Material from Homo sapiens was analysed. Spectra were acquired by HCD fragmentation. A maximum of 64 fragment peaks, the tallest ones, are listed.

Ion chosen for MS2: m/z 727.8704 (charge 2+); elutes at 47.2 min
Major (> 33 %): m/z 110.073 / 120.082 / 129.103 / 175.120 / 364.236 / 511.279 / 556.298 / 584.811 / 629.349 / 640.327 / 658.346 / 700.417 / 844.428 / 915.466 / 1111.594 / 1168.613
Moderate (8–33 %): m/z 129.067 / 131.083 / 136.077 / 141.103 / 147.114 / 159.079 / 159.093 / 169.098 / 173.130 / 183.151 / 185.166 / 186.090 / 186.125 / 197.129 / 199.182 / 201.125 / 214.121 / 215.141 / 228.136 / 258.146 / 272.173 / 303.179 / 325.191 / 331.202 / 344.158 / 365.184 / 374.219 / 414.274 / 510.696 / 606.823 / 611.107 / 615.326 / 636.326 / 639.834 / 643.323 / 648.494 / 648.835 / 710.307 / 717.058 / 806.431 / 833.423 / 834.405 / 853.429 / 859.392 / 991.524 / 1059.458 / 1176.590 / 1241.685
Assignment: SAQGPVAWFHAQR (99%)
Modifications: none
Monoisotopic mass: 1453.7215 Da
Precursor error: +3.3 ppm
Explained intensity: 50%
Protein: Interleukin-17 receptor C (IL17RC, Q8NAC3)
Position in protein: 626-638
Species: Homo sapiens
Precursor neutral mass: 1453.726 Da
Matched peaks: [(175.120, "y1"), (303.179, "y2"), (374.219, "y3"), (511.279, "y4"), (658.346, "y5"), (844.428, "y6"), (915.466, "y7"), (1111.594, "y9"), (556.298, "y9^2"), (1168.613, "y10"), (584.811, "y10^2"), (648.835, "y11^2"), (159.079, "b2"), (344.158, "b4"), (640.327, "y11-NH3^2"), (131.083, "a2"), (186.090, "internal QG"), (197.129, "internal PV"), (325.191, "internal GPVA"), (110.073, "imm(H)"), (120.082, "imm(F)"), (159.093, "imm(W)")]